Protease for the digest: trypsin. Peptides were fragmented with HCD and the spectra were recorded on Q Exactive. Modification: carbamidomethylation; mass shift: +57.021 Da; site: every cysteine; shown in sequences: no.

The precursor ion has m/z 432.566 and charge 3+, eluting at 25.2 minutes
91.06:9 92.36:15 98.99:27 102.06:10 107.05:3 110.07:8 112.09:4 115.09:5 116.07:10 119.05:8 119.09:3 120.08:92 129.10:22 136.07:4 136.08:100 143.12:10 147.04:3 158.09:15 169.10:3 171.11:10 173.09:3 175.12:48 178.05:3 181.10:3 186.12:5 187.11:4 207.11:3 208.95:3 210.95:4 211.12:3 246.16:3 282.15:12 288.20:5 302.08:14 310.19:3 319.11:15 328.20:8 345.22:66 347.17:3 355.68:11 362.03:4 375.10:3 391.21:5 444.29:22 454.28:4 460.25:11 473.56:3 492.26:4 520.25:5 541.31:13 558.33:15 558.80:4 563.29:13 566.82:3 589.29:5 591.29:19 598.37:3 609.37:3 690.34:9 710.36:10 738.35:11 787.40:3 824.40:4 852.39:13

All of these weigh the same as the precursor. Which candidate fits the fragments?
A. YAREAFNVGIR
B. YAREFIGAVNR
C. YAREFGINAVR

A fits best. Matched b and y ions by option: 11 for A, 4 for B and 5 for C.

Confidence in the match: confident
Ions assigned:
mz,ion
136.08,Imm-Y
120.08,Imm-F
345.22,y(3)
175.12,y(1)
444.29,y(4)
591.29,b(5)
558.33,y(5)
158.09,y(1)-NH3
541.31,y(5)-NH3
852.39,b(7)
563.29,a(5)
738.35,b(6)
143.12,internal-GI-CO
102.06,Imm-E
710.36,a(6)
171.11,internal-GI
328.20,y(3)-NH3
288.20,y(2)
520.25,b(4)
391.21,b(3)
112.09,Imm-R-NH3
492.26,a(4)
207.11,a(2)
566.82,y(10)(2+)